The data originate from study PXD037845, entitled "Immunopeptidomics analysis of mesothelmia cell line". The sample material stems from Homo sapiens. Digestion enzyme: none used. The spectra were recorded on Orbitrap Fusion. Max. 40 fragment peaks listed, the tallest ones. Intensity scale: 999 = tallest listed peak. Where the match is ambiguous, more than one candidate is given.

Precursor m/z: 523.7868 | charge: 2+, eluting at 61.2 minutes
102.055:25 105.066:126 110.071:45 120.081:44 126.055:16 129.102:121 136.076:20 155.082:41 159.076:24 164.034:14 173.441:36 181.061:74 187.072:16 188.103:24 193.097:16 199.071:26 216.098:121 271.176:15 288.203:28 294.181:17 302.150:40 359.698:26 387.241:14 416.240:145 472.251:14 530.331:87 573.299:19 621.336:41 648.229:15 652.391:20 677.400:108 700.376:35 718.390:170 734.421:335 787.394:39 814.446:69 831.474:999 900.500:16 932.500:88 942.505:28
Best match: SQPGFLERL - 99%
Elemental formula: C47H75N13O14 | Monoisotopic mass: 1045.5556 Da | Error: +3.2 ppm | Share of listed intensity explained: 69% | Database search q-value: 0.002 | Source protein: Transmembrane protein 43 (TMEM43, Q9BTV4) | Protein positions: 21-29 | Organism: Homo sapiens | Observed mass: 1045.559 Da | Order not shown by the fragments: S1-Q2, L6-E7, R8-L9
Interpreted peaks:
m/z 102.055: Imm-E
m/z 120.081: Imm-F
m/z 155.082: int PG
m/z 188.103: a2
m/z 199.071: b2-NH3
m/z 216.098: b2
m/z 271.176: y2-NH3
m/z 288.203: y2
m/z 302.150: int PGF
m/z 416.240: y7^2+
m/z 530.331: y4
m/z 677.400: y5
m/z 700.376: int PGFLER
m/z 734.421: y6
m/z 814.446: y7-NH3
m/z 831.474: y7
m/z 942.505: y8-NH3